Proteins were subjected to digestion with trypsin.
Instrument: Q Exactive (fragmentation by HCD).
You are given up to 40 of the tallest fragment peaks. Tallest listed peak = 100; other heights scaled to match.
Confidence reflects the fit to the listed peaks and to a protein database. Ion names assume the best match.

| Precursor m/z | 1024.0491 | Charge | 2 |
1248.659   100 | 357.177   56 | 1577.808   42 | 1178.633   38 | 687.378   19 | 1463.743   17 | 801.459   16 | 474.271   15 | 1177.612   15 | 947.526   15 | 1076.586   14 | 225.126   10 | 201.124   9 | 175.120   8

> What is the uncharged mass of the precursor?
2046.084 Da, the result of (m/z minus 1.00728) times 2.

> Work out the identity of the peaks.
175.120 → y1+
201.124 → a2+
357.177 → b3+
474.271 → y4+
687.378 → y7+
947.526 → y9+
1076.586 → y10+
1177.612 → y11+
1248.659 → y12+
1577.808 → y15+

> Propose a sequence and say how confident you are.
  VEQLDTIATEFIAAAAEVR	0.99

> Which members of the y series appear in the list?
y1, y4, y7, y9, y10, y11, y12 and y15.

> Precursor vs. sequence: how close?
From the calculated m/z, 1024.0389, an error of +9.9 ppm follows.

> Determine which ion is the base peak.
m/z 1248.659 = y12+; the last 12 residues (ATEFIAAAAEVR), charge 1+.